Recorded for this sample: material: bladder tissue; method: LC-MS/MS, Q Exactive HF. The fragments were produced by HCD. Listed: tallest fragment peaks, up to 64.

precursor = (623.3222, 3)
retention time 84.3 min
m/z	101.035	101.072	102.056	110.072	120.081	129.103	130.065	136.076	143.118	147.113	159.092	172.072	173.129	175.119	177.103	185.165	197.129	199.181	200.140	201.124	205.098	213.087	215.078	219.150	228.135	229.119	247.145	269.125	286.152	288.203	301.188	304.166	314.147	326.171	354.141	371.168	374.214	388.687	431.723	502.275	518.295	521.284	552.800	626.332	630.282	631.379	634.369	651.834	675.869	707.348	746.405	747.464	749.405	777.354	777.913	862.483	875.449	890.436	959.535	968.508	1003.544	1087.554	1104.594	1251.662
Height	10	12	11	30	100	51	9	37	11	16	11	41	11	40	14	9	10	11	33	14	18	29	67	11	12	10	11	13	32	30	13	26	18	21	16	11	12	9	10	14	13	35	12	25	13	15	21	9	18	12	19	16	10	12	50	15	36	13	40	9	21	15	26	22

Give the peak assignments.
175.119 [y1], 288.203 [y2], 518.295 [y4], 631.379 [y5], 746.405 [y6], 875.449 [y7], 1003.544 [y8], 502.275 [y8^2], 1104.594 [y9], 552.800 [y9^2], 1251.662 [y10], 626.332 [y10^2], 675.869 [y11^2], 749.405 [y12^2], 777.913 [y13^2], 101.035 [b1], 215.078 [b2], 314.147 [b3], 371.168 [b4], 354.141 [b4-NH3], 286.152 [a3], 177.103 [int. GF-CO], 201.124 [int. DL-CO], 205.098 [int. GF], 219.150 [int. FV-CO], 229.119 [int. DL], 247.145 [int. FV], 304.166 [int. VGF], 102.056 [immonium E], 120.081 [immonium F]

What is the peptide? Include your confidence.
- (+43.01)-GNVGFVFTKEDLTEIR 99%

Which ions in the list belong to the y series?
y1, y2, y4, y5, y6, y7, y8, y9, y10, y11, y12 and y13.